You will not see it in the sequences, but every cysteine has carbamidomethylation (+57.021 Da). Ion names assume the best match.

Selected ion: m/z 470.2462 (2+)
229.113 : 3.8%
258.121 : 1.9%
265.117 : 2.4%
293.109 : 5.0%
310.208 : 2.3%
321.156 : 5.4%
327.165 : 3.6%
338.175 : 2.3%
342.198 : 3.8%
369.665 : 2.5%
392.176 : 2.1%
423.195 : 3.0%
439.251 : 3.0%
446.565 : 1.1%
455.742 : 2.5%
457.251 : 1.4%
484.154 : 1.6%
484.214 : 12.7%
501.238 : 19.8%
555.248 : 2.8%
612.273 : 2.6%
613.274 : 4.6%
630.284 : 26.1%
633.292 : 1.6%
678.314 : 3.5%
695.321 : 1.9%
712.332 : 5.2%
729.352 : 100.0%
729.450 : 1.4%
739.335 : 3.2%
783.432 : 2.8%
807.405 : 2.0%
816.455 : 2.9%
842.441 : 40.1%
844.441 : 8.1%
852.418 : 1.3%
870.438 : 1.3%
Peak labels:
y2 +YR	338.175
y3 +Y	501.238
y4 +E	630.284
y5 +V	729.352
y6 +L	842.441
b3 +PLV	310.208
b4 +E	439.251
y2-NH3	321.156
y3-NH3	484.214
y4-H2O	612.273
y5-NH3	712.332
int(EY-CO)	265.117
int(EY)	293.109
int(LVE)	342.198
int(VEY)	392.176
Match: PLVEYYR (almost certain)
Modified residues: none
Precursor error: -8.8 ppm
Cleavages seen: 5 of 6
Species: Mus musculus
Neutral mass: 938.478 Da
Stretches of unproven order: Y6-R7

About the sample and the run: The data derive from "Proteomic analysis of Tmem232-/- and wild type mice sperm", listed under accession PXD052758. Source species: Mus musculus. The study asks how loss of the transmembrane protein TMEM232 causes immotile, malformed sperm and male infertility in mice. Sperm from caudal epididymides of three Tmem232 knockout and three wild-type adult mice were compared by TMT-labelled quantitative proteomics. Recorded for this sample: material: sperm from caudal epididymis; time: 8 weeks old; multiplexed genotypes: Tmem232 knockout and wild type. Peptides were generated by digestion with trypsin. Acquisition was done on timsTOF Pro. These are deconvoluted peaks, so an ion of higher charge, the precursor included, can appear at its 1+ m/z.